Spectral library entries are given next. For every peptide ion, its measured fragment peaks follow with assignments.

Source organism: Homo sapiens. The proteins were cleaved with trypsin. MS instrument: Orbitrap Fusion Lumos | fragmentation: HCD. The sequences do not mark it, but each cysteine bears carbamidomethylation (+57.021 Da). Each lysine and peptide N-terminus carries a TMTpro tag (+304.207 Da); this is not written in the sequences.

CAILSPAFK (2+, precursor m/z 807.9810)
productMz=178.41 | abundance=15,
productMz=178.41 | abundance=9,
productMz=230.17 | abundance=16,
productMz=232.18 | abundance=4,
productMz=233.18 | abundance=6,
productMz=305.21 | abundance=12 | annotation=whole tag,
productMz=388.29 | abundance=4,
productMz=437.25 | abundance=7 | annotation=a1,
productMz=451.32 | abundance=31 | annotation=y1,
productMz=465.25 | abundance=28 | annotation=b1,
productMz=508.29 | abundance=9 | annotation=a2,
productMz=536.28 | abundance=45 | annotation=b2,
productMz=598.39 | abundance=25 | annotation=y2,
productMz=611.36 | abundance=3,
productMz=621.37 | abundance=16 | annotation=a3,
productMz=649.37 | abundance=65 | annotation=b3,
productMz=669.43 | abundance=6 | annotation=y3,
productMz=734.46 | abundance=4 | annotation=a4,
productMz=762.45 | abundance=57 | annotation=b4,
productMz=766.48 | abundance=100 | annotation=y4,
productMz=798.98 | abundance=4 | annotation=precursor-H2O++,
productMz=821.49 | abundance=7 | annotation=a5,
productMz=831.47 | abundance=12 | annotation=b5-H2O,
productMz=849.48 | abundance=60 | annotation=b5,
productMz=853.51 | abundance=56 | annotation=y5,
productMz=966.59 | abundance=33 | annotation=y6,
productMz=1017.57 | abundance=13 | annotation=b7,
productMz=1079.68 | abundance=12 | annotation=y7,
productMz=1136.65 | abundance=4 | annotation=a8,
productMz=1150.72 | abundance=11 | annotation=y8,
productMz=1164.64 | abundance=10 | annotation=b8,
productMz=1310.75 | abundance=7,
productMz=1382.78 | abundance=3,
productMz=1385.79 | abundance=8,
productMz=1452.83 | abundance=7,
productMz=1453.82 | abundance=30,
productMz=1454.82 | abundance=43,
productMz=1457.83 | abundance=23,
productMz=1458.83 | abundance=28,
productMz=1459.83 | abundance=37
How sure: near certain

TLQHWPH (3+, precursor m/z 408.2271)
productMz=110.07 | abundance=85 | annotation=Imm-H,
productMz=156.08 | abundance=68 | annotation=y1,
productMz=159.09 | abundance=15 | annotation=Imm-W,
productMz=178.41 | abundance=100,
productMz=178.41 | abundance=7,
productMz=178.42 | abundance=3,
productMz=221.10 | abundance=6,
productMz=230.17 | abundance=5,
productMz=235.12 | abundance=25 | annotation=y2-H2O,
productMz=248.11 | abundance=4,
productMz=249.10 | abundance=9,
productMz=253.13 | abundance=37 | annotation=y2,
productMz=256.14 | abundance=4,
productMz=266.12 | abundance=6 | annotation=internal QH,
productMz=288.64 | abundance=3 | annotation=y4++,
productMz=296.15 | abundance=17 | annotation=internal HW-CO,
productMz=305.21 | abundance=16 | annotation=whole tag,
productMz=322.24 | abundance=4,
productMz=323.22 | abundance=4,
productMz=324.15 | abundance=12 | annotation=internal HW,
productMz=362.24 | abundance=10,
productMz=362.27 | abundance=3,
productMz=378.27 | abundance=7 | annotation=a1,
productMz=388.25 | abundance=11,
productMz=392.74 | abundance=3 | annotation=b4++,
productMz=406.26 | abundance=60 | annotation=b1,
productMz=421.20 | abundance=3 | annotation=y3-H2O,
productMz=422.18 | abundance=3,
productMz=439.21 | abundance=4 | annotation=y3,
productMz=451.32 | abundance=7,
productMz=452.20 | abundance=3 | annotation=internal QHW,
productMz=485.29 | abundance=3,
productMz=491.35 | abundance=5 | annotation=a2,
productMz=501.34 | abundance=5 | annotation=b2-H2O,
productMz=519.35 | abundance=20 | annotation=b2,
productMz=536.37 | abundance=6,
productMz=550.39 | abundance=5,
productMz=619.41 | abundance=4 | annotation=a3,
productMz=647.40 | abundance=23 | annotation=b3,
productMz=687.45 | abundance=3
How sure: near certain

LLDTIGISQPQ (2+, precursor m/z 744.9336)
productMz=147.08 | abundance=21 | annotation=y1,
productMz=149.48 | abundance=5,
productMz=149.49 | abundance=6,
productMz=149.50 | abundance=5,
productMz=149.50 | abundance=6,
productMz=149.51 | abundance=7,
productMz=149.51 | abundance=6,
productMz=149.51 | abundance=12,
productMz=149.52 | abundance=11,
productMz=149.52 | abundance=19,
productMz=149.53 | abundance=20,
productMz=149.53 | abundance=21,
productMz=149.54 | abundance=51,
productMz=149.55 | abundance=53,
productMz=149.55 | abundance=23,
productMz=149.56 | abundance=20,
productMz=149.56 | abundance=21,
productMz=149.57 | abundance=12,
productMz=149.57 | abundance=12,
productMz=149.58 | abundance=7,
productMz=149.58 | abundance=7,
productMz=149.59 | abundance=6,
productMz=149.59 | abundance=5,
productMz=149.60 | abundance=6,
productMz=149.60 | abundance=5,
productMz=178.41 | abundance=28,
productMz=227.10 | abundance=6 | annotation=y2-NH3,
productMz=244.13 | abundance=100 | annotation=y2,
productMz=418.30 | abundance=13 | annotation=b1,
productMz=451.32 | abundance=5,
productMz=531.38 | abundance=7 | annotation=b2,
productMz=646.41 | abundance=20 | annotation=b3,
productMz=729.45 | abundance=7 | annotation=b4-H2O,
productMz=747.46 | abundance=28 | annotation=b4,
productMz=860.54 | abundance=16 | annotation=b5,
productMz=917.56 | abundance=48 | annotation=b6,
productMz=1030.65 | abundance=16 | annotation=b7,
productMz=1099.67 | abundance=10 | annotation=b8-H2O,
productMz=1117.68 | abundance=7 | annotation=b8,
productMz=1227.73 | abundance=7 | annotation=b9-H2O
How sure: near certain

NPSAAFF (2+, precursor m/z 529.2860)
productMz=120.08 | abundance=100 | annotation=Imm-F,
productMz=120.08 | abundance=1,
productMz=166.09 | abundance=13 | annotation=y1,
productMz=167.08 | abundance=3,
productMz=178.40 | abundance=1,
productMz=178.41 | abundance=9,
productMz=191.12 | abundance=10 | annotation=internal AF-CO,
productMz=219.11 | abundance=2 | annotation=internal AF,
productMz=230.17 | abundance=1,
productMz=238.12 | abundance=1,
productMz=267.15 | abundance=1,
productMz=279.17 | abundance=4,
productMz=284.66 | abundance=7,
productMz=288.18 | abundance=8,
productMz=292.67 | abundance=1,
productMz=293.17 | abundance=93,
productMz=302.18 | abundance=8,
productMz=305.21 | abundance=2 | annotation=whole tag,
productMz=313.15 | abundance=18 | annotation=y2,
productMz=314.69 | abundance=1,
productMz=327.17 | abundance=1 | annotation=internal PSAA,
productMz=328.69 | abundance=29,
productMz=337.69 | abundance=1,
productMz=391.26 | abundance=3 | annotation=a1,
productMz=419.26 | abundance=48 | annotation=b1,
productMz=516.31 | abundance=2 | annotation=b2,
productMz=575.35 | abundance=3 | annotation=a3,
productMz=585.33 | abundance=28 | annotation=b3-H2O,
productMz=603.34 | abundance=16 | annotation=b3,
productMz=628.37 | abundance=1,
productMz=646.38 | abundance=10 | annotation=a4,
productMz=656.37 | abundance=6 | annotation=b4-H2O,
productMz=674.38 | abundance=58 | annotation=b4,
productMz=717.42 | abundance=10 | annotation=a5,
productMz=727.41 | abundance=1 | annotation=b5-H2O,
productMz=728.39 | abundance=2 | annotation=b5-NH3,
productMz=745.42 | abundance=66 | annotation=b5,
productMz=864.49 | abundance=2 | annotation=a6,
productMz=892.48 | abundance=3 | annotation=b6
How sure: near certain

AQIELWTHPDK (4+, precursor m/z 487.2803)
productMz=110.07 | abundance=21 | annotation=Imm-H,
productMz=159.09 | abundance=12 | annotation=Imm-W,
productMz=178.41 | abundance=9,
productMz=178.41 | abundance=6,
productMz=195.09 | abundance=4,
productMz=197.13 | abundance=8,
productMz=211.12 | abundance=5 | annotation=internal TH-CO,
productMz=215.14 | abundance=5 | annotation=internal IE-CO,
productMz=239.11 | abundance=14 | annotation=internal TH,
productMz=243.13 | abundance=5 | annotation=internal IE,
productMz=300.17 | abundance=3 | annotation=internal LW,
productMz=305.21 | abundance=11 | annotation=whole tag,
productMz=332.20 | abundance=10 | annotation=y3++,
productMz=348.26 | abundance=6 | annotation=a1,
productMz=376.25 | abundance=52 | annotation=b1,
productMz=391.73 | abundance=9 | annotation=y4-H2O++,
productMz=393.28 | abundance=21,
productMz=400.73 | abundance=18 | annotation=y4++,
productMz=407.18 | abundance=5 | annotation=internal WTH-H2O,
productMz=425.19 | abundance=6 | annotation=internal WTH,
productMz=451.26 | abundance=7 | annotation=y5++,
productMz=451.32 | abundance=19 | annotation=y1,
productMz=476.32 | abundance=9 | annotation=a2,
productMz=503.31 | abundance=4,
productMz=504.31 | abundance=95 | annotation=b2,
productMz=544.30 | abundance=12 | annotation=y6++,
productMz=566.35 | abundance=11 | annotation=y2,
productMz=572.37 | abundance=5,
productMz=589.40 | abundance=5 | annotation=a3,
productMz=600.37 | abundance=5 | annotation=b3-NH3,
productMz=600.84 | abundance=13 | annotation=y7++,
productMz=617.39 | abundance=21 | annotation=b3,
productMz=649.31 | abundance=4,
productMz=656.35 | abundance=6 | annotation=y8-H2O++,
productMz=662.40 | abundance=4,
productMz=663.40 | abundance=100 | annotation=y3,
productMz=665.36 | abundance=6 | annotation=y8++,
productMz=729.41 | abundance=5 | annotation=b4-NH3,
productMz=746.44 | abundance=12 | annotation=b4,
productMz=800.46 | abundance=4 | annotation=y4
How sure: near certain